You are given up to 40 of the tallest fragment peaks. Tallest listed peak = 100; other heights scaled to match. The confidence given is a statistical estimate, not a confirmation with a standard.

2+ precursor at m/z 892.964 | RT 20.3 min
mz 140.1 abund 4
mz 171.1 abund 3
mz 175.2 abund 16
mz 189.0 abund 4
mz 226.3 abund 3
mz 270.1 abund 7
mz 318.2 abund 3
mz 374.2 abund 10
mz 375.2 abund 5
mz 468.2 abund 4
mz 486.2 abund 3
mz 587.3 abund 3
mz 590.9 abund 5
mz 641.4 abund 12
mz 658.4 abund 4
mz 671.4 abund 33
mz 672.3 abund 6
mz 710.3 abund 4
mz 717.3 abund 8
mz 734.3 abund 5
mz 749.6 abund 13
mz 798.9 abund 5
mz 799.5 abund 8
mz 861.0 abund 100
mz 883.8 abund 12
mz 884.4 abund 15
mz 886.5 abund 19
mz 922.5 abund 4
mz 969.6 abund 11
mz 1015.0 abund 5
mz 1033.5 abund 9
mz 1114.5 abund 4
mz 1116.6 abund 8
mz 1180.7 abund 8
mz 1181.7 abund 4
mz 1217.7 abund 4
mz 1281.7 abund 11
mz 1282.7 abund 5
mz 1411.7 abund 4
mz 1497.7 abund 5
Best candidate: STVSETFM(ox)SKPSIAKR, 0.99
Modifications: oxidation on M8; Molecular formula: C76H129N21O26S; Organism: Mus musculus; Neutral mass: 1783.913 Da; Order not shown by the fragments: S1-T2, S4-E5, P11-I13, A14-K15
Identified fragments: 175.2 = y(1) | 374.2 = y(3) | 671.4 = y(6) | 799.5 = y(7) | 886.5 = y(8) | 1033.5 = y(9) | 1180.7 = y(10) | 590.9 = y(10)^2 | 1281.7 = y(11) | 641.4 = y(11)^2 | 1497.7 = y(13) | 749.6 = y(13)^2 | 798.9 = y(14)^2 | 189.0 = b(2) | 1114.5 = b(10) | 1411.7 = b(13) | 171.1 = b(2)-18 | 270.1 = b(3)-18 | 486.2 = b(5)-18 | 587.3 = b(6)-18 | 734.3 = b(7)-18 | 883.8 = prec-18^2 | 672.3 = y(6)+i | 1181.7 = y(10)+i | 1282.7 = y(11)+i

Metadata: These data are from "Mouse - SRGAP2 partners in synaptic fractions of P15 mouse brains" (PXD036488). The sample was taken from Mus musculus. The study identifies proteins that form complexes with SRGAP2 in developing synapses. The sample: strain: Swiss; material: brain synaptic membrane fraction; time: postnatal day 15; extract: co-immunoprecipitation, on-bead tryptic digest. Proteins were cut into peptides with trypsin. The measurements used Orbitrap Fusion as the mass spectrometer and HCD for fragmentation. Fragment tolerance: 0.5 m/z.